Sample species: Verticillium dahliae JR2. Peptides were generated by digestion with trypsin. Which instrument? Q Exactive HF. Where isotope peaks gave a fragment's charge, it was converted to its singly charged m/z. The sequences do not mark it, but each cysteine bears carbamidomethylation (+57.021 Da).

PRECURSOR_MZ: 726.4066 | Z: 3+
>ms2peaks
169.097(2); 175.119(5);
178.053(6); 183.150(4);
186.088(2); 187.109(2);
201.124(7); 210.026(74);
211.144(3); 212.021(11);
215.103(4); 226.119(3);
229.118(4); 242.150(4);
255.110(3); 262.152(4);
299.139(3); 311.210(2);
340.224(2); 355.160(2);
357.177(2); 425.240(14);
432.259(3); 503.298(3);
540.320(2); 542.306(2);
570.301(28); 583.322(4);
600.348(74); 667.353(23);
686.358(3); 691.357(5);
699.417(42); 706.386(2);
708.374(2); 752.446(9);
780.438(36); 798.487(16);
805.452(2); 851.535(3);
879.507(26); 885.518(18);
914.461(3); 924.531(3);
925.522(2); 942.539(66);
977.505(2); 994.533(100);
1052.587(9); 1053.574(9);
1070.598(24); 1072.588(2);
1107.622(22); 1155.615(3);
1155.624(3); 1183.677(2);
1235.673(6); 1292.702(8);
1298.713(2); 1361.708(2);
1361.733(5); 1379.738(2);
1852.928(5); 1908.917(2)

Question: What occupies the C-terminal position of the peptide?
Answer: Arginine [R].

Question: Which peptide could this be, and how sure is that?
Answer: RPSTGAPIVDIQGSVVPAGISR
Estimated confidence: 0.99

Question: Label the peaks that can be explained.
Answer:
y1: 175.119
y2: 262.152
y4: 432.259
y5: 503.298
y6: 600.348
y7: 699.417
y8: 798.487
y9: 885.518
y10: 942.539
y11: 1070.598
y12: 1183.677
y13: 1298.713
b6: 570.301
b7: 667.353
b8: 780.438
b9: 879.507
b10: 994.533
b11: 1107.622
b12: 1235.673
b13: 1292.702
b14: 1379.738
y6-17: 583.322
y10-18: 924.531
y10-17: 925.522
y11-18: 1052.587
y11-17: 1053.574
b10-17: 977.505
b14-18: 1361.708
a6: 542.306
a8: 752.446
int(AP): 169.097
int(PI-28): 183.150
int(QG): 186.088
int(SV): 187.109
int(IS): 201.124
int(PI): 211.144
int(VD): 215.103
int(GAP): 226.119
int(DI): 229.118
int(IQ): 242.150
int(DIQ): 357.177
int(PIVD): 425.240